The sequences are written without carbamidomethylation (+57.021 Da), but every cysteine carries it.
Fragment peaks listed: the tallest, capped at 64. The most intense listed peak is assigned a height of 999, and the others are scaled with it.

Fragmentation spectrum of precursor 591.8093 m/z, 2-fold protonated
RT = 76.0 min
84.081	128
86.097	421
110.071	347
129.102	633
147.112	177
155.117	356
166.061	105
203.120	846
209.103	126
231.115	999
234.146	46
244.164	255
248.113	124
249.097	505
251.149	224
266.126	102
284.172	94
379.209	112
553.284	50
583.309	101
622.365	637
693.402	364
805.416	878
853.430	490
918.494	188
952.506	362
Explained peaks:
  147.112 y1
  284.172 y2
  622.365 y6
  693.402 y7
  853.430 y8
  952.506 y9
  231.115 b2
  129.102 y1-H2O
  203.120 a2
  209.103 int(AH)
  379.209 int(GLAH)
  84.081 K-NH3 immonium
  86.097 L/I immonium
  110.071 H immonium
Sequence: VMVCAPGLAHK
Conf.: 99%
Modified residues: only the fixed ones; Molecular formula: C51H87N15O13S2; Error: -0.7 ppm; Explained intensity: 66%; Bonds covered: 6 of 10; Precursor neutral mass: 1181.604 Da; Order not shown by the fragments: V1-M2, P6-A9

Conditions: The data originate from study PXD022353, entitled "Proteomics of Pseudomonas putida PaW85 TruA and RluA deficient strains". Species: Pseudomonas putida KT2440. The sample: strain: PaW85 (KT2440 isogenic); material: whole cells; genotype: rluA deletion; medium: M9 glucose + casamino acids; time: mid-log phase. Cleaved with trypsin. The instrument used was LTQ Orbitrap XL.